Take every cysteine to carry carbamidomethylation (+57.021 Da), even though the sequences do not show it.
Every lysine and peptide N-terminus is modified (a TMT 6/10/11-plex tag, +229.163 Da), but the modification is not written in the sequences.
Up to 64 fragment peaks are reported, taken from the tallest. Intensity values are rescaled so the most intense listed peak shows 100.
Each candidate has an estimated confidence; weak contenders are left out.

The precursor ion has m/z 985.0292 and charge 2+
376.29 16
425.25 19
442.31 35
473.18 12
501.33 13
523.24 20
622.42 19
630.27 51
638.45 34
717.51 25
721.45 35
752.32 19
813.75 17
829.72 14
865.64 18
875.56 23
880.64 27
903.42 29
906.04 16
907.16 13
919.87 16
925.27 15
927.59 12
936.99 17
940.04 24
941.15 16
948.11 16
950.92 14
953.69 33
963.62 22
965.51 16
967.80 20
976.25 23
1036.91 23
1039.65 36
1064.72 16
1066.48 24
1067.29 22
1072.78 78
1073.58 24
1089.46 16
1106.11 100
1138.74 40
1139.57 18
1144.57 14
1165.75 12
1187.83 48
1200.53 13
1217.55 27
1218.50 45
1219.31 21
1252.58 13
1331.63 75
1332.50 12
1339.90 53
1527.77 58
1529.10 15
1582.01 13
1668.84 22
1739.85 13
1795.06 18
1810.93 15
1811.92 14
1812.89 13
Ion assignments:
y4: 442.31
y6 +PV: 638.45
y7 +N: 752.32
y8 +Q: 880.64
y9 +W: 1066.48
y10 +W: 1252.58
y11 +S: 1339.90
y13 +LE: 1582.01
y14 +S: 1668.84
b3 +ASL: 501.33
b4 +E: 630.27
b5 +S: 717.51
b6 +W: 903.42
b7 +W: 1089.46
b8 +Q: 1217.55
b9 +N: 1331.63
b11 +PV: 1527.77
b14 +PGL: 1795.06
y4-NH3: 425.25
y5-H2O: 523.24
b8-NH3: 1200.53
a3: 473.18
a6: 875.56
prec-H2O++: 976.25
b9 isotope: 1332.50
Likeliest peptide: ASLESWWQNPVPGLR [99%]
Error: +0.9 ppm
Explained intensity: 42%
Bonds covered: 11 of 14
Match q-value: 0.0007
Protein's organism: Homo sapiens
Neutral mass: 1968.044 Da

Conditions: The material is from Homo sapiens. Proteins were proteolysed with trypsin. The instrument was Orbitrap Fusion Lumos, and the fragmentation method was CID. MS2 resolution: low (0.5 m/z tolerance).